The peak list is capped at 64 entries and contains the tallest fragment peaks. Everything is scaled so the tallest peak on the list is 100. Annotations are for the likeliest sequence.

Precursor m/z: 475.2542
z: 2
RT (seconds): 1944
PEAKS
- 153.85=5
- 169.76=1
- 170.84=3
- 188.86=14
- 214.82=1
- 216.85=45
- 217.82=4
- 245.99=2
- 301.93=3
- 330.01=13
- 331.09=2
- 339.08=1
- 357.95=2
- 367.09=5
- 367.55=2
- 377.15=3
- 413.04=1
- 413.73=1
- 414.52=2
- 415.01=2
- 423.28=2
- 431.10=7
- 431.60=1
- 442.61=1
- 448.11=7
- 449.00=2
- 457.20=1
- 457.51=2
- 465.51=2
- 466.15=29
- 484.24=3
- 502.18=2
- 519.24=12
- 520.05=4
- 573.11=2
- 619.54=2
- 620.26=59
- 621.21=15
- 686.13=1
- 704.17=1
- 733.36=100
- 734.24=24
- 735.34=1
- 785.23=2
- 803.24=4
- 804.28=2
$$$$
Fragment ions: 377.15 = y3+, 448.11 = y4+, 519.24 = y5+, 620.26 = y6+, 733.36 = y7+, 367.09 = y7++, 216.85 = b2+, 330.01 = b3+, 803.24 = b8+, 484.24 = b5-H2O+, 785.23 = b8-H2O+, 188.86 = a2+, 466.15 = prec-H2O++, 449.00 = y4+ isotope, 520.05 = y5+ isotope, 621.21 = y6+ isotope, 734.24 = y7+ isotope, 804.28 = b8+ isotope
Possible sequences:
1. SEITAAMVK: 99%
Modifications: none; Formula: C40H72N10O14S; Monoisotopic mass: 948.4950 Da; Intensity explained: 86%; Neutral mass: 948.494 Da

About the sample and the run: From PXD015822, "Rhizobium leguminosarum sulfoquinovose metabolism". This sample is of Rhizobium cf. leguminosarum origin. Sample conditions: material: whole cell lysate; treatment: sulfoquinovose. The proteins were cleaved with trypsin. Setup: LTQ Orbitrap Elite, CID. Fragment m/z values are accurate only to about 0.5.